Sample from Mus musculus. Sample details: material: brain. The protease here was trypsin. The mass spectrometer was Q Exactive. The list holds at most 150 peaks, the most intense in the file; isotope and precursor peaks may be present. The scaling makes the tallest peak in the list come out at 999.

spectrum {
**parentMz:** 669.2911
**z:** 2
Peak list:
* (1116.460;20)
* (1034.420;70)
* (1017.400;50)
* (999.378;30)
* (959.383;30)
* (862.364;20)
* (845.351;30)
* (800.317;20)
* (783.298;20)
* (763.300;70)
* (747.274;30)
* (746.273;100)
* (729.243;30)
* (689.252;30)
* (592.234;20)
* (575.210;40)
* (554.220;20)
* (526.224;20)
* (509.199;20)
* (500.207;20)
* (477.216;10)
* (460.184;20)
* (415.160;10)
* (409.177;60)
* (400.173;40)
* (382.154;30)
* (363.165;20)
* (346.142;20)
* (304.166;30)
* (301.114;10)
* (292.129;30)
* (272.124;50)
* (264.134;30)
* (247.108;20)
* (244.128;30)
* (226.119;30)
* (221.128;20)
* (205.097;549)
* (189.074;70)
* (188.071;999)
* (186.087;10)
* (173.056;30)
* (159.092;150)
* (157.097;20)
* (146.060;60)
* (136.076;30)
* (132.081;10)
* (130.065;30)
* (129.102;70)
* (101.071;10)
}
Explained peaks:
  205.097 y1 +W
  304.166 y2 +V
  292.129 b2 +QY
  363.165 b3 +A
  477.216 b4 +N
  592.234 b5 +D
  763.300 b7 +NG
  862.364 b8 +V
  1034.420 b10 +DG
  346.142 b3-NH3
  460.184 b4-NH3
  575.210 b5-NH3
  689.252 b6-NH3
  746.273 b7-NH3
  845.351 b8-NH3
  959.383 b9-H2O
  1017.400 b10-NH3
  1116.460 b11-NH3
  101.071 a1
  264.134 a2
  129.102 GV-CO internal
  157.097 GV internal
  173.056 DG internal
  186.087 AN internal
  272.124 GVD internal
  301.114 AND internal
  415.160 ANDN internal
  136.076 immonium Y
  159.092 immonium W
  747.274 b7-NH3 M+1
Peptide candidates:
* QYANDNGVDGVW: very high
Mods: none
Molecular formula: C58H80N16O21
Monoisotopic mass: 1336.5684 Da
Share of listed intensity explained: 50%
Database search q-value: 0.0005
Protein match: Immunoglobulin G-binding protein G (spg, P06654)
Taxon: Streptococcus sp.